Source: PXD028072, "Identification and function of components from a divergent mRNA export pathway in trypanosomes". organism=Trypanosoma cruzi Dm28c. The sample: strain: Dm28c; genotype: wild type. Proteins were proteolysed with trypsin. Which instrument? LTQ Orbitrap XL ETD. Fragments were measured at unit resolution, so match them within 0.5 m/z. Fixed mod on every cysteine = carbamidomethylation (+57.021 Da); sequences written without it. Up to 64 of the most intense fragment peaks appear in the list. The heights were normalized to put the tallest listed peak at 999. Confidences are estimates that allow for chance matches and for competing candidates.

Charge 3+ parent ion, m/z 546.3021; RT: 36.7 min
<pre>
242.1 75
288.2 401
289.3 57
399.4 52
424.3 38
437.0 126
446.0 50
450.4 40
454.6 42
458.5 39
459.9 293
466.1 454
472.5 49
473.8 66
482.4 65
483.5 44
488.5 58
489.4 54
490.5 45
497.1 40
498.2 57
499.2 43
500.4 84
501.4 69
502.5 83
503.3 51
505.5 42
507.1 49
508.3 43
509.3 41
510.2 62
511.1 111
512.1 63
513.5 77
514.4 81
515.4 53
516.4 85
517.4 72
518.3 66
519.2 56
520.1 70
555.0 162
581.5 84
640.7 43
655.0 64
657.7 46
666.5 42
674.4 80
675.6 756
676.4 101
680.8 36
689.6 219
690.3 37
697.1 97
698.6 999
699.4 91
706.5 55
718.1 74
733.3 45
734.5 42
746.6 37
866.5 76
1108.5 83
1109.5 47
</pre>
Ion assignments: 242.1 -> b2, 288.2 -> y2, 466.1 -> y13^3, 511.1 -> b10^2, 516.4 -> y4, 581.5 -> y11^2, 674.4 -> y6, 675.6 -> b13^2, 689.6 -> y13-18^2, 698.6 -> y13^2
Putative peptide: LQPHGPVPHGTLDIR
Match confidence: very high
PTMs: none
Molecular formula: C73H117N23O20
Calculated monoisotopic mass: 1635.8845 Da
Cleavages seen: 6 of 14
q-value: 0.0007
Species: Trypanosoma cruzi
Residues the ladder does not order: L1-Q2, P3-H4, G5-H9, L12-D13, I14-R15